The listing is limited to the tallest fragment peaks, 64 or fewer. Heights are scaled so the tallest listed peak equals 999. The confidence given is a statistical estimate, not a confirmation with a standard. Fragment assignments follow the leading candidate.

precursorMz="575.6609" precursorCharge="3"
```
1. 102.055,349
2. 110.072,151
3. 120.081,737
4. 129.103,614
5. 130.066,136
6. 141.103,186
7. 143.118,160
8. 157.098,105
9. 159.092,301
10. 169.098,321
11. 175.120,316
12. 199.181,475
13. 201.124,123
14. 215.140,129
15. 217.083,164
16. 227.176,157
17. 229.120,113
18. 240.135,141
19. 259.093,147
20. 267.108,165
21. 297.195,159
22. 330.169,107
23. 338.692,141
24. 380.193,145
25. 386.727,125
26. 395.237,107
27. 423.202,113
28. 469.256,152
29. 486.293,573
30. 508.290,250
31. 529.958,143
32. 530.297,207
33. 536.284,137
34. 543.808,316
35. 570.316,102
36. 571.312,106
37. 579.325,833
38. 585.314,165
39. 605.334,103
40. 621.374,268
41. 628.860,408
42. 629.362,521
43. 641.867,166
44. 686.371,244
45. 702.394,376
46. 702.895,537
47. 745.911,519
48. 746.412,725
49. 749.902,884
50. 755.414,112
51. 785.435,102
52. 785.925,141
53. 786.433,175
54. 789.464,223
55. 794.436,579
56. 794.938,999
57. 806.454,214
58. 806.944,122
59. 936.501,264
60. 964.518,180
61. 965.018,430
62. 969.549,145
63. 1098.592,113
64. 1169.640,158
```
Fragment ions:
imm E	102.06
imm F	120.08
y1-H2O	129.10
a2	199.18
b2	227.18
internal-LSE	330.17
y6-NH3++	395.24
y9++	585.31
y10++	641.87
y12++	749.90
y6-NH3	789.46
y13++	806.45
y7	969.55
y8	1098.59
y9	1169.64
Best hit: LLSEIAEYFKEVRK, probable
Modifications: none; Formula: C80H129N19O23; Monoisotopic mass: 1723.9509 Da; Precursor mass error: +5.8 ppm; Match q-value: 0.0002; Neutral mass: 1723.961 Da; Stretches of unproven order: S3-E4, Y8-K14

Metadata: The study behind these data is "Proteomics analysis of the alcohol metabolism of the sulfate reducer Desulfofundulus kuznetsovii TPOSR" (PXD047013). The sample was sourced from Desulfofundulus sp. TPOSR. Conditions of this sample: strain: TPOSR (DSM 110707); genome: GCF_011393055.1; material: cells; treatment: lactate (20 mM) as electron donor; time: mid-exponential phase. Enzymatic digestion was performed using trypsin. How were the spectra acquired? On Orbitrap Exploris 480, using HCD.